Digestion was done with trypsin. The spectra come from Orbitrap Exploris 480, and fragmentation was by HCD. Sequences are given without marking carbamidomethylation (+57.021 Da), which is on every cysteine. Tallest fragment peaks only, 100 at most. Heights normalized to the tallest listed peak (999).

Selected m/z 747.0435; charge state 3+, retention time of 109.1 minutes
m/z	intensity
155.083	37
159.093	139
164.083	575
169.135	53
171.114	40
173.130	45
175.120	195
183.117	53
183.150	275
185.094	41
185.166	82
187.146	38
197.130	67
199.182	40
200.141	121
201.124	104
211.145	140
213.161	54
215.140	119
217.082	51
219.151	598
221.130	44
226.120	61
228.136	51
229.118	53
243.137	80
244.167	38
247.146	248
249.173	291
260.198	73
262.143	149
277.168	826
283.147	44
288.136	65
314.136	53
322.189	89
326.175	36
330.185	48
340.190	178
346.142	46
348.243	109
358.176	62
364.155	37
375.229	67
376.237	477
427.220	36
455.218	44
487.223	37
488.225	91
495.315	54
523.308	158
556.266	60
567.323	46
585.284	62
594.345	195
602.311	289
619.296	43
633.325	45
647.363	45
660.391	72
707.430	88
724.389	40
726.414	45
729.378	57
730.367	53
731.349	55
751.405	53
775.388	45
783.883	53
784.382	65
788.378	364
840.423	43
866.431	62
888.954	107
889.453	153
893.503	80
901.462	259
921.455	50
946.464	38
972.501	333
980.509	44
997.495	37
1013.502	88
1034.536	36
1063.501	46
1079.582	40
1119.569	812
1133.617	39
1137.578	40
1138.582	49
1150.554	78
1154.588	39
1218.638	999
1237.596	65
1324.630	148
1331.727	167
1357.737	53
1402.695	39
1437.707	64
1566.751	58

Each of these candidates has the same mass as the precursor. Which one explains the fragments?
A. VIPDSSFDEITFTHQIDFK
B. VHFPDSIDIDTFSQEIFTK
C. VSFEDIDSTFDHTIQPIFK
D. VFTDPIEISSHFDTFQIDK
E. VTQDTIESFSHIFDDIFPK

D, VFTDPIEISSHFDTFQIDK. Compare the matched b and y ions: 1 for A, 0 for B, 1 for C, 16 for D and 3 for E.

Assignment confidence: 99%
Assignments:
262.14,y2+
375.23,y3+
751.41,y6+
866.43,y7+
1013.50,y8+
1150.55,y9+
1237.60,y10+
619.30,y10++
1324.63,y11+
1437.71,y12+
1566.75,y13+
783.88,y13++
840.42,y14++
888.95,y15++
946.46,y16++
247.15,b2+
243.14,y4-H2O++
633.33,y5-NH3+
330.19,b3-H2O+
784.38,b7-H2O+
219.15,a2+
889.45,y15++ iso1